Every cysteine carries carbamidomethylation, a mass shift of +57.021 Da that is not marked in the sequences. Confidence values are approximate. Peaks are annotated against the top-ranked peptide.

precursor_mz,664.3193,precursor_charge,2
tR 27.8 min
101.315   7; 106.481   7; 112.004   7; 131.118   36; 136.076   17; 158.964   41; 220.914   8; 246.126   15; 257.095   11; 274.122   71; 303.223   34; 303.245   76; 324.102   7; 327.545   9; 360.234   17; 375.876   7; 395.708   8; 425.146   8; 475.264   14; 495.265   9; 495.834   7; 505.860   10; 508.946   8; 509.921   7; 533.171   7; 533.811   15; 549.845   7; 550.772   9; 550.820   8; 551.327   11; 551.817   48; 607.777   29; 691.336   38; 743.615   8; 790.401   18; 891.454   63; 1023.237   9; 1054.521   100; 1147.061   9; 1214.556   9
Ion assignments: y3+ +GRK (360.23), y4+ +D (475.26), y6+ +TD (691.34), y7+ +V (790.40), y7++ (395.71), y8+ +T (891.45), y9+ +Y (1054.52), y10+ +C (1214.56), y10++ (607.78), b2+ +IC (274.12), a2+ (246.13), int(CY) (324.10), int(CYT) (425.15), imm(Y) (136.08)
Assignment: ICYTVTDDGRK
Match probability: 0.99
Runners-up: -
Modified residues: only the fixed ones | Formula: C55H90N16O20S | Calculated monoisotopic mass: 1326.6238 Da | Error: +0.2 ppm | Bonds covered: 7 of 10 | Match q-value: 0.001 | Organism: Synechocystis sp. | Neutral mass: 1326.624 Da | Residues the ladder does not order: T6-D7, G9-K11

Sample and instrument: The sample comes from Synechocystis sp. PCC 6803. The study examines how chlorophyll synthase (ChlG) associates with Ycf39 and the high-light-inducible proteins HliC and HliD during photosystem II biogenesis in Synechocystis. FLAG-tagged ChlG complexes were pulled down from thylakoid membranes and quantified by mass spectrometry against 15N-labelled artificial protein standards. The deposited runs are two replicate pulldowns from the HliC knock-out strain after a shift to high light. Sample conditions: strain: FLAG-ChlG/ΔchlG/ΔhliC; genotype: FLAG-tagged ChlG, chlG deletion, hliC knockout; material: thylakoid membranes; treatment: high light (300 µmol photons m-2 s-1); time: 2 h high light; medium: BG11; extract: anti-FLAG pulldown of FLAG-ChlG complexes. The proteins had been digested by trypsin. Acquisition instrument: Q Exactive HF.